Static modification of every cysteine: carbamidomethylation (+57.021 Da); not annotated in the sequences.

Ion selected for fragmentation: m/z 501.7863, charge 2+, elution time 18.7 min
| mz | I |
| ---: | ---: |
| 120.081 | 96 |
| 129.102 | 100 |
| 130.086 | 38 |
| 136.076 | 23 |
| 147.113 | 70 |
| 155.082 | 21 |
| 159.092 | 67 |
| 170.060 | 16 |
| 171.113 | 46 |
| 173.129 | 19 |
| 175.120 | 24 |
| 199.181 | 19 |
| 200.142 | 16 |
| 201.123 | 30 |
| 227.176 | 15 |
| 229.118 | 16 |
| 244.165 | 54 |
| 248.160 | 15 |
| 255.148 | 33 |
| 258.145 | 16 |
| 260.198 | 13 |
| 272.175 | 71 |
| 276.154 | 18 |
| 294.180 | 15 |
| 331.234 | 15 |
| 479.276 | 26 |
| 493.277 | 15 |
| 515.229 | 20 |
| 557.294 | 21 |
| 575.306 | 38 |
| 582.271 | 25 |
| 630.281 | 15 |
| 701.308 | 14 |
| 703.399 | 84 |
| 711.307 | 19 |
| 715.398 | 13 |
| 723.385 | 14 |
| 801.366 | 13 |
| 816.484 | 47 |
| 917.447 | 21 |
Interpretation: WLKEDALK (very strong)
PTMs: none | Calculated mass: 1001.5546 Da | Precursor error: +3.5 ppm | Share of listed intensity explained: 46% | Bonds covered: 6 of 7 | Protein: Endoplasmin (Hsp90b1, A0A2B4RPD3) | Position in protein: 650-657 | Species: Stylophora pistillata | Neutral mass: 1001.558 Da | Order not shown by the fragments: E4-D5
Labelled peaks: 129.10 -> y1-H2O, 130.09 -> y1-NH3, 147.11 -> y1, 159.09 -> immonium W, 260.20 -> y2, 272.18 -> a2, 331.23 -> y3, 493.28 -> precursor-NH3^2+, 557.29 -> y5-H2O, 575.31 -> y5, 703.40 -> y6, 816.48 -> y7

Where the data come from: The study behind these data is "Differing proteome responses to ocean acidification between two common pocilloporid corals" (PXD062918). Source organism: Stylophora pistillata. Recorded for this sample: material: whole body tissue; treatment: seawater pCO2 ~940 ppm; time: 62 days; medium: seawater at 28 C; method: Q Exactive HF, label-free. Proteolysis: trypsin. Fragmentation technique: HCD.